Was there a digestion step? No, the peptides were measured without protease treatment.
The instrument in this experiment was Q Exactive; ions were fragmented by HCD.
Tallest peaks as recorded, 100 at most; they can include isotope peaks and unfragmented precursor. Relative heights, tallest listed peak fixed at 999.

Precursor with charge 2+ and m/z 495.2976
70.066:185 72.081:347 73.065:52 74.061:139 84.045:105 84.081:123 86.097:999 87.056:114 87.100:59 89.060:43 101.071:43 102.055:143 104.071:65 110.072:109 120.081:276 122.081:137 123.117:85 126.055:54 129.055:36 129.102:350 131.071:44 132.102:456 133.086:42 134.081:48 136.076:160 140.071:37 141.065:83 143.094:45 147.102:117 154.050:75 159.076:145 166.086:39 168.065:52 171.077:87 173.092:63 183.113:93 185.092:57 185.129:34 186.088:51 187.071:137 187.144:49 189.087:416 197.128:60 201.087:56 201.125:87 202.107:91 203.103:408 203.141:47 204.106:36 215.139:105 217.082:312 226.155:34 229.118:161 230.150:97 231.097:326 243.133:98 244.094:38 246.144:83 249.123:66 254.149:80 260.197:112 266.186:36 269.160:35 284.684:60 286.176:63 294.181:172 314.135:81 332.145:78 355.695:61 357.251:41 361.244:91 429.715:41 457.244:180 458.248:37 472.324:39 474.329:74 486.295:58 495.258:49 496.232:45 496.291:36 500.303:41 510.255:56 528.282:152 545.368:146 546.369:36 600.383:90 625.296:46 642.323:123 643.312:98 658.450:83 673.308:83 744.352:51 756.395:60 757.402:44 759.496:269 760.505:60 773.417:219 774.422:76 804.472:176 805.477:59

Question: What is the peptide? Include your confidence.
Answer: TETLALTKL
Estimated confidence: confident
Other possibilities: nothing close

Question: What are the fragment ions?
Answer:
  74.061 a1
  84.045 imm(E-H2O)
  84.081 imm(K-NH3)
  86.097 imm(L/I)
  87.100 imm(L/I) isotope
  102.055 imm(E)
  132.102 y1
  203.103 a2
  204.106 a2 isotope
  231.097 b2
  260.197 y2
  286.176 int(TLA)
  314.135 b3-H2O
  332.145 b3
  361.244 y3
  474.329 y4
  486.295 precursor-H2O++
  545.368 y5
  546.369 y5 isotope
  658.450 y6
  759.496 y7
  760.505 y7 isotope
Apparently also in the isolation window: GEGFQRLAL [z=2] - b2 187.071, y2 203.141, b3 244.094, y4 472.324, y5 600.383, y7 804.472